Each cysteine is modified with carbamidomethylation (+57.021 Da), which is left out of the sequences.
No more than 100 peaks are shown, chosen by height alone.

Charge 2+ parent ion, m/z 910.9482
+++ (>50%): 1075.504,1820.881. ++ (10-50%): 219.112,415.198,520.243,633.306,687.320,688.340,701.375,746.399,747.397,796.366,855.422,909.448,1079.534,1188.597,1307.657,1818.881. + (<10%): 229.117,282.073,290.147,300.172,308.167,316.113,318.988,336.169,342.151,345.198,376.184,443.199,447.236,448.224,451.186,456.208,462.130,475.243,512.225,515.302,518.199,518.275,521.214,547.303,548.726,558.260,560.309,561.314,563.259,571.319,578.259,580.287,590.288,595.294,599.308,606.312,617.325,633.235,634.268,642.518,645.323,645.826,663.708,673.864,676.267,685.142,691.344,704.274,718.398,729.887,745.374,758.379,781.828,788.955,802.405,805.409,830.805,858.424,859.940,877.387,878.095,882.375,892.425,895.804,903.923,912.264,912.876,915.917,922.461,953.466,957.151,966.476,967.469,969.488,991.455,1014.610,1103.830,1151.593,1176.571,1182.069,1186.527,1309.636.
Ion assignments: 590.288 (y(6)); 687.320 (y(7) +P); 758.379 (y(8) +A); 855.422 (y(9) +P); 1075.504 (y(11) +YG); 1188.597 (y(12) +L); 219.112 (b(2) +FA); 633.306 (b(5) +IDW); 746.399 (b(6) +L); 966.476 (b(8) +YG); 718.398 (a(6)); 1820.881 (p); 316.113 (internal ADE); 415.198 (internal IDW); 578.259 (internal DWLY)
Matches: {"FAIDWLYGPAPAGADEK": "90%"}
PTMs: none
Mass error: +2.1 ppm
Taxon: Caulobacter vibrioides
Precursor neutral mass: 1819.882 Da

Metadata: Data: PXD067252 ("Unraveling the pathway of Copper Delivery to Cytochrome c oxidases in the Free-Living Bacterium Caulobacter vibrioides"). Sample species: Caulobacter vibrioides NA1000. Sample conditions: strain: NA1000; material: whole cells. Proteins were digested with trypsin. Acquisition instrument: timsTOF Pro.